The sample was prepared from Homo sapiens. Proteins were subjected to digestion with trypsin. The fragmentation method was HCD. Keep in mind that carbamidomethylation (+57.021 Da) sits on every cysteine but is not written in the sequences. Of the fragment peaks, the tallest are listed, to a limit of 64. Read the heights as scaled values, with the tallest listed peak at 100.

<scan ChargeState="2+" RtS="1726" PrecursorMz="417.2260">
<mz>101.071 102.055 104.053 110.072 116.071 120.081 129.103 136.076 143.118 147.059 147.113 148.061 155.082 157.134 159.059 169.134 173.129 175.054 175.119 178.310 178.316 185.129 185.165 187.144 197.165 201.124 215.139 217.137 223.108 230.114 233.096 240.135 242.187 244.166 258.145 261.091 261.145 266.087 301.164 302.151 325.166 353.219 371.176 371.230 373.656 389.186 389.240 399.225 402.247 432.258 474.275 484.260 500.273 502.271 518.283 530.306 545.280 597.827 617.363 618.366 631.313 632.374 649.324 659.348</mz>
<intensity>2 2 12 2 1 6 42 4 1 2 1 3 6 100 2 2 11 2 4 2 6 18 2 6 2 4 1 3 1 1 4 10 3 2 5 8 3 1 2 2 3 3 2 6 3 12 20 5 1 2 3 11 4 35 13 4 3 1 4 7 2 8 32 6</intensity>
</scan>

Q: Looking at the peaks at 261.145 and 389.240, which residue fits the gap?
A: Gap of 128.095 observed, consistent with residue mass 128.095 for lysine (K).

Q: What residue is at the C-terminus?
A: E = glutamate.

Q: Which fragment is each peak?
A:
  157.134 a2
  502.271 IMEK internal
  649.324 y5
  389.240 y3
  185.129 b2
  518.283 y4
  389.186 MEK internal
  104.053 imm. M
  240.135 EK-H2O internal
  261.091 ME internal
  371.230 y3-H2O
  258.145 EK internal
  233.096 ME-CO internal
  500.273 y4-H2O
  261.145 y2
  325.166 y5(2+)
  242.187 KL internal
  148.061 y1
  631.313 y5-H2O
  371.176 MEK-H2O internal
  102.055 imm. E

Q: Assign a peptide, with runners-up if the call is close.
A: AIMEKLE (high, 98%)

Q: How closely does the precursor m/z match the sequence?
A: Computed m/z 417.2255, giving +1.2 ppm error.

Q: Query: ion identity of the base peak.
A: What appears at m/z 157.134 is a2, namely the first 2 residues (AI), charge 1+, minus CO.